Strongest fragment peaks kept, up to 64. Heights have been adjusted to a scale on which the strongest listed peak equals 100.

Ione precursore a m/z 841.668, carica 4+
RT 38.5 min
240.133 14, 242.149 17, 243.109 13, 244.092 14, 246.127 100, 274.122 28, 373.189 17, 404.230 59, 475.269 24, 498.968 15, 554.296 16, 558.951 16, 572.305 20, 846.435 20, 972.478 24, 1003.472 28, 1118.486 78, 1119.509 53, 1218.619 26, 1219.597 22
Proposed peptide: C[+57.0215]LVEKGDVAFVKDQTVIQNTDGNNNEAWAK 90%
Mods: carbamidomethylation on C1; Molecular formula: C144H227N41O50S; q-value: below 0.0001; Protein: Serotransferrin (TF, Q29443); Residues: 549-578; Taxon: Bos taurus; Order taken from the database: C1-L2, E4-A9, F10-V11, K12-T20, G22-E26, W28-K30
Fragment assignments: 242.15 [internal IQ] | 243.11 [internal QN] | 244.09 [internal DQ] | 246.13 [a2+] | 274.12 [b2+] | 373.19 [b3+] | 404.23 [y3+] | 475.27 [y4+] | 972.48 [b9+] | 1003.47 [y9+] | 1118.49 [y10+] | 1218.62 [b11+]

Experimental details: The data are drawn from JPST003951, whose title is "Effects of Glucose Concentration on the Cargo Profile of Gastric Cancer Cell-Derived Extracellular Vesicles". The biological material was derived from Mus musculus. The sample: strain: GAN-KP gastric cancer cells; material: extracellular vesicles from conditioned medium. Proteolysis: trypsin. The mass spectrometer used for acquisition was Q Exactive.